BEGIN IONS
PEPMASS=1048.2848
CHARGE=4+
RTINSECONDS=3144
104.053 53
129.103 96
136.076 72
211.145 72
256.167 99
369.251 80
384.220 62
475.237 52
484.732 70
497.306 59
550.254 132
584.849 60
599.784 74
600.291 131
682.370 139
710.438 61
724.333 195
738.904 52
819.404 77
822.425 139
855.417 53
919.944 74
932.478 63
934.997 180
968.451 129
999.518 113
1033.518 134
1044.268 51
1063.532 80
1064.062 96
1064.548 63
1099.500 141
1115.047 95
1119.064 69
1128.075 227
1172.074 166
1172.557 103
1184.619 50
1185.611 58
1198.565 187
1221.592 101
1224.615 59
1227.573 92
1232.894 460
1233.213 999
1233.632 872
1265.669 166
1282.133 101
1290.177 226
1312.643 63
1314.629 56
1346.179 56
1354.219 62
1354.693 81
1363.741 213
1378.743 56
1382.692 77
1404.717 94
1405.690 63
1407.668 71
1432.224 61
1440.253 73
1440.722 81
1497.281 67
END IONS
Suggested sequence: TYKMEAPFMVLATQNPIEQEGTYALPEAQLDRFLFK
Reliability: very likely
PTMs: none; Monoisotopic mass: 4189.0904 Da; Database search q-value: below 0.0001; Protein: ATPase associated with various cellular activities AAA_3 (Celly_0211, F0RGM1); Organism: Cellulophaga lytica
Fragment assignments: 104.053 immonium M, 129.103 y1-H2O, 136.076 immonium Y, 475.237 int(PFMV), 484.732 b8++, 550.254 b9++, 599.784 b10++, 682.370 y11++, 710.438 y5, 724.333 b6, 738.904 y12++, 822.425 y21+++, 934.997 y16++, 968.451 b8, 999.518 y17++, 1063.532 y18++, 1099.500 b9, 1119.064 y19-H2O++, 1128.075 y19++, 1184.619 y20++, 1198.565 b10, 1224.615 y21-NH3++, 1290.177 y22++, 1354.693 a12, 1363.741 y11, 1382.692 b12, 1404.717 y24++, 1405.690 b25-NH3++, 1440.253 y25++

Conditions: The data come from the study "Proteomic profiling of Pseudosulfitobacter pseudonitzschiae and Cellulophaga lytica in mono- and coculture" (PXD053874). Organisms in this study: Cellulophaga lytica and Pseudosulfitobacter pseudonitzschiae. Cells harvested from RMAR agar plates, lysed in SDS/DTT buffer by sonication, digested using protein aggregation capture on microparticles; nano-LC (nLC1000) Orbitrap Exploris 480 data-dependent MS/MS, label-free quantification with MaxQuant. Experimental condition: material: cells from agar colonies; medium: RMAR agar (1.2% agar). The digesting enzyme was trypsin. How were the spectra acquired? On Orbitrap Exploris 480, using HCD.